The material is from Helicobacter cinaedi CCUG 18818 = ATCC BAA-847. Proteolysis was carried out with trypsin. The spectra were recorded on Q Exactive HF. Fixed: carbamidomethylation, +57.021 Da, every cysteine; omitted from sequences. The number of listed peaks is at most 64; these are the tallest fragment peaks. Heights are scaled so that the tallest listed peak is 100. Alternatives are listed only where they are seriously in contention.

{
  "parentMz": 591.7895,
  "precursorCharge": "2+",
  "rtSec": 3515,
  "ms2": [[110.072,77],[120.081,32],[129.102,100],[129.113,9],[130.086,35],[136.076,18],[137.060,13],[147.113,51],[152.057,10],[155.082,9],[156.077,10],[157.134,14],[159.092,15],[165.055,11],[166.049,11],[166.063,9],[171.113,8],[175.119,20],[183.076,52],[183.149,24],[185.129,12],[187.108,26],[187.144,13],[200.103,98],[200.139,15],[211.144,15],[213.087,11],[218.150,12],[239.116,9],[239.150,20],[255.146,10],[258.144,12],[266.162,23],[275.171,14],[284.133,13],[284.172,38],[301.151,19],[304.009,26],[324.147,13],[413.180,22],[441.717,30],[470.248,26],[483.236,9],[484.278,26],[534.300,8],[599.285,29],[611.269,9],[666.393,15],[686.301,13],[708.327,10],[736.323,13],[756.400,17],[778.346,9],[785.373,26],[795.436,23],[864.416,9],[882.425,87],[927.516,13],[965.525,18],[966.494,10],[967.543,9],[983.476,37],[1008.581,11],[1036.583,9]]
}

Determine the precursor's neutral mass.
1181.564 Da, the result of (m/z minus 1.00728) times 2.

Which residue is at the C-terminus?
That is lysine (K).

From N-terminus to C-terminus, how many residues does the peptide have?
Peptide length = 9 residues.

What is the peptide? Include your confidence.
AQTPWEWHK (high)

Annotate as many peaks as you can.
ion	m/z
imm(H)	110.072
y1-H2O	129.102
y1-NH3	130.086
y1	147.113
imm(W)	159.092
b2-NH3	183.076
b2	200.103
y2-H2O	266.162
y2	284.172
b3	301.151
internal WH	324.147
internal PWE	413.180
y6 2+	441.717
y3	470.248
y7-H2O 2+	483.236
internal PWEWH	736.323
y5	785.373
y6-H2O	864.416
y6	882.425
y7	983.476

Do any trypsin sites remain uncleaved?
None were missed.

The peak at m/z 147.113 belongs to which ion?
The peak at m/z 147.113 comes from y1, that is, the last residue (K), charge 1+.

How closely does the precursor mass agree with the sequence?
Error in ppm: +2.2 (calculated m/z 591.7882).